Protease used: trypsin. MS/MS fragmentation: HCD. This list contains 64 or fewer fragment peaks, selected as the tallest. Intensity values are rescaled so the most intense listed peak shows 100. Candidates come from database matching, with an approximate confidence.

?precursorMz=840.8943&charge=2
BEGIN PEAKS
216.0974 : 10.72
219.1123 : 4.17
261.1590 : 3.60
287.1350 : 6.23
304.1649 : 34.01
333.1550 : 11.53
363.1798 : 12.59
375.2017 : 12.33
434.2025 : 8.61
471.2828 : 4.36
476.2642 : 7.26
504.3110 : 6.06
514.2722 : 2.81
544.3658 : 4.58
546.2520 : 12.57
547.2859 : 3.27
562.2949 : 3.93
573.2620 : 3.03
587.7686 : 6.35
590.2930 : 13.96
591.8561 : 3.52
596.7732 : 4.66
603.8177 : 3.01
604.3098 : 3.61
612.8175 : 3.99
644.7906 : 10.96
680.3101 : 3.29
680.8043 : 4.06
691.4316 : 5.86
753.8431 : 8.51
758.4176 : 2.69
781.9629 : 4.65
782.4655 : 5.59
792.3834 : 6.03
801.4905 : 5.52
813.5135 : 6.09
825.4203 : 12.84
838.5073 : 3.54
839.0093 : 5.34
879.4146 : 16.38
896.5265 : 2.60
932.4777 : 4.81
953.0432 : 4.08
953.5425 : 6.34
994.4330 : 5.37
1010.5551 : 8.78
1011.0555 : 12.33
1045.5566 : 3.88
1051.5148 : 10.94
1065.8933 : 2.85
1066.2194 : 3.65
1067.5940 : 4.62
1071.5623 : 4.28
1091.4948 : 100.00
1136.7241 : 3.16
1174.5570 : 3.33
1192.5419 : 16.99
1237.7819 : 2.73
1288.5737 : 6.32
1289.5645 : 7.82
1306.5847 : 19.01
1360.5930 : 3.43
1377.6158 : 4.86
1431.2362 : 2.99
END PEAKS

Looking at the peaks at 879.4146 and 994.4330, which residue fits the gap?
The spacing comes out at 115.0184. That corresponds to aspartate (D), residue mass 115.0269.

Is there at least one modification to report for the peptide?
Yes. Modification(s): carbamylation on the N-terminus and carbamidomethylation on C10.

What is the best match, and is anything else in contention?
(carb)-IFANTPDSGC(cam)VLGMR, very high

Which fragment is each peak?
216.0974 [internal NT]; 219.1123 [internal FA]; 287.1350 [internal ANT]; 304.1649 [b2]; 333.1550 [internal FAN]; 363.1798 [y3]; 375.2017 [b3]; 434.2025 [internal FANT]; 476.2642 [y4]; 546.2520 [y10^2+]; 562.2949 [a5]; 573.2620 [b5-NH3]; 587.7686 [y11-H2O^2+]; 590.2930 [b5]; 596.7732 [y11^2+]; 644.7906 [y12-H2O^2+]; 680.3101 [y13-H2O^2+]; 680.8043 [y13-NH3^2+]; 753.8431 [y14-H2O^2+]; 792.3834 [y7]; 879.4146 [y8]; 994.4330 [y9]; 1091.4948 [y10]; 1192.5419 [y11]; 1288.5737 [y12-H2O]; 1289.5645 [y12-NH3]; 1306.5847 [y12]; 1360.5930 [y13-NH3]; 1377.6158 [y13]